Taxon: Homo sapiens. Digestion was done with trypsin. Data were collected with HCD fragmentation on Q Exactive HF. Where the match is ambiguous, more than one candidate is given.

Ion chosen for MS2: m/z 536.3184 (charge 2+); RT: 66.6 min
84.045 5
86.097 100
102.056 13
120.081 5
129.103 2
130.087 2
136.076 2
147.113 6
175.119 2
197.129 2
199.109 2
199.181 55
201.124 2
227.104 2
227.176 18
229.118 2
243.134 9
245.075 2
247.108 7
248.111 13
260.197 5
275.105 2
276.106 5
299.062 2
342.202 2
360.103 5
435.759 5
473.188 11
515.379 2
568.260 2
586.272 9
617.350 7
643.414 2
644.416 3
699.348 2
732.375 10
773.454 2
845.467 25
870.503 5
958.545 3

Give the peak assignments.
[(147.113, "y1"), (260.197, "y2"), (617.350, "y5"), (732.375, "y6"), (845.467, "y7"), (958.545, "y8"), (227.176, "b2"), (699.348, "b6"), (129.103, "y1-H2O"), (130.087, "y1-NH3"), (199.181, "a2"), (201.124, "LD-CO internal"), (229.118, "LD internal"), (245.075, "DE internal"), (342.202, "LLD internal"), (360.103, "DED internal"), (473.188, "LDED internal"), (84.045, "E-H2O immonium"), (86.097, "L/I immonium"), (102.056, "E immonium")]

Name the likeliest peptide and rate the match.
1) LLLDEDLIK (high, 99%)

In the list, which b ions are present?
b2 and b6.

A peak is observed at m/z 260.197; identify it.
That's y2 at m/z 260.197, in other words the last 2 residues (IK), charge 1+.